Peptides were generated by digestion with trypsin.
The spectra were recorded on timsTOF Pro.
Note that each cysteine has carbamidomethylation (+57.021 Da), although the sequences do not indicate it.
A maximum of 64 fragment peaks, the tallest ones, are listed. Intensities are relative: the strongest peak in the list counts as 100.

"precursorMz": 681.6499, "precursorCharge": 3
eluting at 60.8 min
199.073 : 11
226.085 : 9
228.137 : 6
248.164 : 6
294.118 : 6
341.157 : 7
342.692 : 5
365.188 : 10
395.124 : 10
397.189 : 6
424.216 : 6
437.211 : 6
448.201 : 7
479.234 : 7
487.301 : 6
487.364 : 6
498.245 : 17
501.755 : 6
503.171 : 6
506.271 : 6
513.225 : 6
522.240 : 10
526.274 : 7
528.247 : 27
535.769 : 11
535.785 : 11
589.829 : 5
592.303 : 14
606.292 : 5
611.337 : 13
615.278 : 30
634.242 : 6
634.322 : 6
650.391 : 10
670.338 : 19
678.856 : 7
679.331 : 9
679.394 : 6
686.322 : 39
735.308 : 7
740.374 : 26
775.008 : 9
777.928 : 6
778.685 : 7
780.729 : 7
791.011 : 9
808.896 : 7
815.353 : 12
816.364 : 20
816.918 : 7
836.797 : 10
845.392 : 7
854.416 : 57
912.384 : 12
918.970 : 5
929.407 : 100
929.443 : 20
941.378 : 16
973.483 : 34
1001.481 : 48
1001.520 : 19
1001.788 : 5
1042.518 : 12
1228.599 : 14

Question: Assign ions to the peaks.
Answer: 365.19 y3 +MSK, 528.25 y4 +Y, 615.28 y5 +S, 686.32 y6 +A, 815.35 y7 +E, 929.41 y8 +N, 498.25 b5, 611.34 b6 +I, 740.37 b7 +E, 854.42 b8 +N, 1001.48 b9 +F, 1228.60 b11 +IN, 679.33 b12++ +E, 912.38 y8-NH3, 513.23 y9-NH3++, 606.29 b11-NH3++, 670.34 b12-H2O++, 973.48 a9, 437.21 internal-HGIE

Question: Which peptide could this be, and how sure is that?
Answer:
1. GVFHGIENFINEASYMSK: 90%